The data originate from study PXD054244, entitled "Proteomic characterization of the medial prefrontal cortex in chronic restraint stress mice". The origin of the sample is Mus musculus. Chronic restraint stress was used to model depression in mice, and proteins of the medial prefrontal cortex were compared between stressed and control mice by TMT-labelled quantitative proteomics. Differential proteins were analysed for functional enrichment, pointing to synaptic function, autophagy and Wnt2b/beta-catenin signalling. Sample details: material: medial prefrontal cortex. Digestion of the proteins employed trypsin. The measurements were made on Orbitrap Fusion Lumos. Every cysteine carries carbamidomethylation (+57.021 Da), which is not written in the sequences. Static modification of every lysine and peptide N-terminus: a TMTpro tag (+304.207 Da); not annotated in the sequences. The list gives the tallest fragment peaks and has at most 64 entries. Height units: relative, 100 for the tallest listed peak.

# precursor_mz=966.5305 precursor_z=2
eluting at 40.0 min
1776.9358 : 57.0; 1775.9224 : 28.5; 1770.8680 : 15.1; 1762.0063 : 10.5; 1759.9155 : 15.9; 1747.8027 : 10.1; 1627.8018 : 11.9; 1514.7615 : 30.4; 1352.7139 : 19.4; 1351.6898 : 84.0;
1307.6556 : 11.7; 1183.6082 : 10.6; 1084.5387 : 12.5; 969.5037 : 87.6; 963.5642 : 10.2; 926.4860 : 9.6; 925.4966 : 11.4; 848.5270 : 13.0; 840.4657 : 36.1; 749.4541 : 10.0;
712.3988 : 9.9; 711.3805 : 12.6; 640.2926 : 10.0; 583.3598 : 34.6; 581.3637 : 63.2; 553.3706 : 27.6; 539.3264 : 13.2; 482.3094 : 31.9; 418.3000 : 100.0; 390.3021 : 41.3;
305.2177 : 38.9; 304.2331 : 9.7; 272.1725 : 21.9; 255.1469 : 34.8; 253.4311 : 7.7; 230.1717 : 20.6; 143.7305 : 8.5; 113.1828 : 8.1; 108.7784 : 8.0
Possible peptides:
1. LYPAVDEQETPLPR - 0.99
Formula: C81[13C]7H139N19[15N]2O27
Calculated mass: 1931.0325 Da
Share of listed intensity explained: 71%
Bond coverage: 10 of 13
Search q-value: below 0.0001
Species: Mus musculus
Measured neutral mass: 1931.046 Da
Assigned peaks: 418.3000: b1, 969.5037: y8, 1351.6898: y12, 581.3637: b2, 390.3021: a1, 305.2177: intact tag, 840.4657: y7, 255.1469: y2-NH3, 583.3598: y5, 482.3094: y4, 1514.7615: y13, 553.3706: a2, 272.1725: y2, 848.5270: b5, 1084.5387: y9, 1183.6082: y10, 963.5642: b6, 749.4541: b4, 640.2926: internal-PAVDEQ, 712.3988: y6